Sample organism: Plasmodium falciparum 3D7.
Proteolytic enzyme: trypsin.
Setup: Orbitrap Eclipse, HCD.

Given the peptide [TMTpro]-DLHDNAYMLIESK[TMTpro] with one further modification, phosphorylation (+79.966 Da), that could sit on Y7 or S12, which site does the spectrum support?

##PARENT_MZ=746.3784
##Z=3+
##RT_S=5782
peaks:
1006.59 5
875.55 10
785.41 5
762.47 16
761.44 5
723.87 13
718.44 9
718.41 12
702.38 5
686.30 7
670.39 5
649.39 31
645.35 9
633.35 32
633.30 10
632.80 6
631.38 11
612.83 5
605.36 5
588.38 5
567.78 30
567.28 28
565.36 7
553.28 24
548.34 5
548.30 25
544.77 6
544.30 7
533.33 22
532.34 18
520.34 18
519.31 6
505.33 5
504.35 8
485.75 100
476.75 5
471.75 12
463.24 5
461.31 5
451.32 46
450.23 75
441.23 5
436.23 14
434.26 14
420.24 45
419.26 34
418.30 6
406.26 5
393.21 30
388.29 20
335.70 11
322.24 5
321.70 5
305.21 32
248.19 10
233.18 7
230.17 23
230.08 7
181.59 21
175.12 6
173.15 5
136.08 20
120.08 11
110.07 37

So it is S12: [TMTpro]-DLHDNAYMLIES[Phospho]K[TMTpro]. The fragment evidence, b7++ at 567.28 and b8++ at 632.80, agrees with S12 but not with Y7.

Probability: 99%
Marked peaks: 110.07 is Imm-H, 136.08 is Imm-Y, 230.08 is int DN, 305.21 is cleaved tag, 335.70 is b3++, 393.21 is b4++, 420.24 is b1, 441.23 is b5-H2O++, 450.23 is b5++, 451.32 is y1, 476.75 is b6-H2O++, 485.75 is b6++, 505.33 is a2, 520.34 is y2-H3PO4, 533.33 is b2, 567.28 is b7++, 567.78 is b7++ isotope, 632.80 is b8++, 649.39 is y3-H3PO4, 670.39 is b3, 762.47 is y4-H3PO4, 785.41 is b4, 875.55 is y5-H3PO4, 1006.59 is y6-H3PO4